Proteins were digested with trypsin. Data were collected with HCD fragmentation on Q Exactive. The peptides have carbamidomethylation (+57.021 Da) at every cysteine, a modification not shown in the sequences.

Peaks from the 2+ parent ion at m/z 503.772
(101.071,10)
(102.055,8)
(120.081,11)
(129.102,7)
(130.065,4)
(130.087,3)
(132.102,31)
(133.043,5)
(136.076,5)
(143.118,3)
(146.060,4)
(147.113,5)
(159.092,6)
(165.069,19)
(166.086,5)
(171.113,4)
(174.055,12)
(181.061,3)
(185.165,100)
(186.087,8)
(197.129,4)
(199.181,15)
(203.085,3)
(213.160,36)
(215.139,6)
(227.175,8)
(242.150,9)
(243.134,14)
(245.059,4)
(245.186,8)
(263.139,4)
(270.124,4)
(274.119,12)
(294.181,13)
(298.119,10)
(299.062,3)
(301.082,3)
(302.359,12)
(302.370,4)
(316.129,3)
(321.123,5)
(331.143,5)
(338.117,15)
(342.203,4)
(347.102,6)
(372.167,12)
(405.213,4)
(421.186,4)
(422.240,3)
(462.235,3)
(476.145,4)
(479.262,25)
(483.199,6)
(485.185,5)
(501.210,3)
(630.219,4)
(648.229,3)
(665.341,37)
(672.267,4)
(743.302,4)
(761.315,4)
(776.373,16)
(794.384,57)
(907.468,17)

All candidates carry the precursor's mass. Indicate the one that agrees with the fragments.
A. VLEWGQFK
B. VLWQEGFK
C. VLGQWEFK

Option A. Matched b and y ions per candidate: 9 for A, 5 for B and 5 for C.

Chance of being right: 0.99
Fragment matches: 147.113 [y1]; 294.181 [y2]; 422.240 [y3]; 479.262 [y4]; 665.341 [y5]; 794.384 [y6]; 907.468 [y7]; 213.160 [b2]; 342.203 [b3]; 129.102 [y1-H2O]; 130.087 [y1-NH3]; 405.213 [y3-NH3]; 462.235 [y4-NH3]; 776.373 [y6-H2O]; 185.165 [a2]; 186.087 [internal GQ]; 215.139 [internal LE-CO]; 243.134 [internal LE]; 298.119 [internal EW-H2O]; 316.129 [internal EW]; 372.167 [internal WGQ]; 501.210 [internal EWGQ]; 101.071 [imm Q]; 102.055 [imm E]; 120.081 [imm F]; 159.092 [imm W]